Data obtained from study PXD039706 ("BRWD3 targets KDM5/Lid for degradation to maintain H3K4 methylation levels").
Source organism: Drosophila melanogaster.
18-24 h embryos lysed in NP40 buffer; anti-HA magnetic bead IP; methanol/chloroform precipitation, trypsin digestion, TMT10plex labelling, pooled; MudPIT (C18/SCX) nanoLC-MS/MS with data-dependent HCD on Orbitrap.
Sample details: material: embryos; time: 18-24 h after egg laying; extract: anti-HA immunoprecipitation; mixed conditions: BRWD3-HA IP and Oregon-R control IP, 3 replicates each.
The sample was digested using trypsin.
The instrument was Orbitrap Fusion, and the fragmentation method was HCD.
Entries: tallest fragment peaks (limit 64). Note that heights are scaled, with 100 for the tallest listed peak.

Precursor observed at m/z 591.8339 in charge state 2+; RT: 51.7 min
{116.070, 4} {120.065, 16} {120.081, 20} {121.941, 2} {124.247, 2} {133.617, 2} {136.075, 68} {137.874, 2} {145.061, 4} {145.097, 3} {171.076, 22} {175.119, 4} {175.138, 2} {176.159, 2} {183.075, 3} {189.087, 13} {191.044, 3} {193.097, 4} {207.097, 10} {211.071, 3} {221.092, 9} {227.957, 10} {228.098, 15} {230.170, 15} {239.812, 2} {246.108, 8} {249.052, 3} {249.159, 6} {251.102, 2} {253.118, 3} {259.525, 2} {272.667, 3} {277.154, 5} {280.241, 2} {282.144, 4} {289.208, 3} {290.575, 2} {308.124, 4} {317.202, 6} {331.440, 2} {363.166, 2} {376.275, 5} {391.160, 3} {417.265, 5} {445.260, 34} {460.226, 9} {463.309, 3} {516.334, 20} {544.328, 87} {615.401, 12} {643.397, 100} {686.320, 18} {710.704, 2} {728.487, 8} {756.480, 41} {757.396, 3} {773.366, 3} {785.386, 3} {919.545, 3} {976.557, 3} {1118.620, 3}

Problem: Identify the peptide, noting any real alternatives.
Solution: [TMT6plex]-SQVVIYGST
Posterior probability: 99%
Close rivals: none found

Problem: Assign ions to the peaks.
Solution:
643.397  b4
544.328  b3
136.075  Y immonium
756.480  b5
445.260  b2
516.334  a3
120.065  y1
230.170  tag ion
189.087  y2-H2O
615.401  a4
207.097  y2
221.092  int. YG
246.108  y3-H2O
728.487  a5
317.202  b1
249.159  int. IY-CO
417.265  a2
277.154  int. IY
145.061  int. GS
193.097  int. YG-CO
308.124  int. YGS
919.545  b6
289.208  a1
976.557  b7